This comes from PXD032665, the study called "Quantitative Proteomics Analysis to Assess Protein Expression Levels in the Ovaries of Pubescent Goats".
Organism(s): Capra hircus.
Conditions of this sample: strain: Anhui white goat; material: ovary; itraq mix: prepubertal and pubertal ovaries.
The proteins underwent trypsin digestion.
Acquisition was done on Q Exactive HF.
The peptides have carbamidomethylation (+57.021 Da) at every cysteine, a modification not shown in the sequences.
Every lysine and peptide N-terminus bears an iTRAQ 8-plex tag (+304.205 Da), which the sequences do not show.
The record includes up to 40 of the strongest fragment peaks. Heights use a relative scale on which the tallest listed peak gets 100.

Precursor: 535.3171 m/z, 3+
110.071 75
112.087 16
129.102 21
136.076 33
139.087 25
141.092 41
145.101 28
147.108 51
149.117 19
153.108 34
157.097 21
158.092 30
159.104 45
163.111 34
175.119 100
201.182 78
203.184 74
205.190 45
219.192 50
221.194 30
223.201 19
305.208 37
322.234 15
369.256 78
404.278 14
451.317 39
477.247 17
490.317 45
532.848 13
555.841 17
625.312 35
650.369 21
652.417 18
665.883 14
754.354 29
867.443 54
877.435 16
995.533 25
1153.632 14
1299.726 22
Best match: KLEMYGVR (99%)
Chemical formula: C58[13C]14H122N18[15N]2O18S
Calculated monoisotopic mass: 1602.9377 Da
Neutral mass: 1602.929 Da
Residues the ladder does not order: Y5-G6
Fragment annotation:
110.071 75 ?
112.087 16 imm(R-NH3)
129.102 21 ?
136.076 33 imm(Y)
139.087 25 ?
141.092 41 ?
145.101 28 ?
147.108 51 ?
149.117 19 ?
153.108 34 ?
157.097 21 ?
158.092 30 y_1-NH3
159.104 45 ?
163.111 34 ?
175.119 100 y_1
201.182 78 ?
203.184 74 ?
205.190 45 ?
219.192 50 ?
221.194 30 ?
223.201 19 ?
305.208 37 ?
322.234 15 ?
369.256 78 b_1 2+
404.278 14 ?
451.317 39 ?
477.247 17 y_4-NH3
490.317 45 b_3 2+
532.848 13 ?
555.841 17 b_4 2+
625.312 35 y_5
650.369 21 ?
652.417 18 ?
665.883 14 b_6 2+
754.354 29 y_6
867.443 54 y_7
877.435 16 ?
995.533 25 ?
1153.632 14 ?
1299.726 22 ?